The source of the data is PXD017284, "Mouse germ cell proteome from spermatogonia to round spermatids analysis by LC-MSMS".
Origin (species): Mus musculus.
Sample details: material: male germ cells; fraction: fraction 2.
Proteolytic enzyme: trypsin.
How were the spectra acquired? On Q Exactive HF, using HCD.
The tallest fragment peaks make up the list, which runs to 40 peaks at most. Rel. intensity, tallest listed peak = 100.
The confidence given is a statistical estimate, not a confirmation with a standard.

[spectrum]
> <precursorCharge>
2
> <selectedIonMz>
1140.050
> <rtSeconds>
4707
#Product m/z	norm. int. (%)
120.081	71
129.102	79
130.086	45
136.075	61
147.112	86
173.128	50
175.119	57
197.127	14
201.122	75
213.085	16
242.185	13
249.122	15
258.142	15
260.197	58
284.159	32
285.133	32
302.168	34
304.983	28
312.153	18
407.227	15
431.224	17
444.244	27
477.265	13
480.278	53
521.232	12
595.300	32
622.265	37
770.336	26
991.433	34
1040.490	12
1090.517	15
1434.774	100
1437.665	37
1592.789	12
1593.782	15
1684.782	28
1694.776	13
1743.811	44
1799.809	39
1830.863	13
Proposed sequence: SLTFSPDSQLLVTASDDGYIK with a sodium ion in place of a proton (+21.982 Da); the site is not settled (highly likely, 90%)
Protein: Superkiller complex protein 8 (Skic8, Q9ERF3)
Protein positions: 195-215
Taxon: Mus musculus
Observed mass: 2278.085 Da
Peak labels: imm(F) (120.081); y1-18 (129.102); y1-17 (130.086); imm(Y) (136.075); y1 (147.112); a2 (173.128); b2 (201.122); int. PD (213.085); y2-18 (242.185); int. TF (249.122); y2 (260.197); b3-18 (284.159); b3 (302.168); b4-18 (431.224); y4 (480.278); y5 (595.300); y9 (991.433); y10 (1090.517); b16 (1684.782); y16 (1743.811); b17 (1799.809); y17 (1830.863)